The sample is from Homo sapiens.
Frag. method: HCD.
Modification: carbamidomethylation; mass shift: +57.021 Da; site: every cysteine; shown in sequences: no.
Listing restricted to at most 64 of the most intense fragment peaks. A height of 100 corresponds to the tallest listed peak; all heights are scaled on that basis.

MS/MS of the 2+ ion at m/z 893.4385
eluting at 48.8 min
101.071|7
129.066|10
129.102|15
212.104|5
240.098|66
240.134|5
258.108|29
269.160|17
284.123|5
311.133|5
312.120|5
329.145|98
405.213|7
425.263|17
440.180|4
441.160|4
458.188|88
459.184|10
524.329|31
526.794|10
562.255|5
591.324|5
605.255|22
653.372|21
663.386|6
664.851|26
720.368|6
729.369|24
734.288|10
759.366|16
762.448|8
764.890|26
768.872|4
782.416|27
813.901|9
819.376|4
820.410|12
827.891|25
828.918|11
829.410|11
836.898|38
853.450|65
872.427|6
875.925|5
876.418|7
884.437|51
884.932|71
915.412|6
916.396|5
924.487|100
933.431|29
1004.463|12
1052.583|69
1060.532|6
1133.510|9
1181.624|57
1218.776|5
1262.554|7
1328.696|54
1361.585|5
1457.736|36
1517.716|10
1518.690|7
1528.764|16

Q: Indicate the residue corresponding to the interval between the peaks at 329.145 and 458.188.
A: That is a gap of 129.043, so it matches glutamate (E) (residue mass 129.043).

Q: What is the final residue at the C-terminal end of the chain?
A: That is leucine or isoleucine (L/I).

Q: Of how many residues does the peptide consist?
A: Number of residues: 15.

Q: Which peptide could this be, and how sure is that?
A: (ac)-SQAEFEKAAEEVRHL
Probability: 0.99
Lower-ranked matches: n/a

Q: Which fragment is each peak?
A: 101.07: immonium Q, 240.10: b2-18, 258.11: b2, 269.16: y2, 311.13: b3-18, 312.12: b3-17, 329.15: b3, 405.21: int. FEK, 425.26: y3, 440.18: b4-18, 441.16: b4-17, 458.19: b4, 524.33: y4, 526.79: y9(2+), 605.26: b5, 653.37: y5, 664.85: y11(2+), 720.37: y12-18(2+), 729.37: y12(2+), 759.37: b13(2+), 764.89: y13(2+), 782.42: y6, 819.38: b14-17(2+), 820.41: y14-17(2+), 827.89: b14(2+), 828.92: y14(2+), 853.45: y7, 884.44: precursor-18(2+), 884.93: precursor-17(2+), 915.41: b8-18, 916.40: b8-17, 924.49: y8, 933.43: b8, 1004.46: b9, 1052.58: y9, 1133.51: b10, 1181.62: y10, 1262.55: b11, 1328.70: y11, 1457.74: y12, 1517.72: b13, 1528.76: y13

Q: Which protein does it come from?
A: Acyl-CoA-binding protein (DBI, P07108), residues 2 to 16.

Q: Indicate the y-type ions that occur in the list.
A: y2, y3, y4, y5, y6, y7, y8, y9, y10, y11, y12, y13 and y14.

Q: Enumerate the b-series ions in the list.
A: b2, b3, b4, b5, b8, b9, b10, b11, b13 and b14.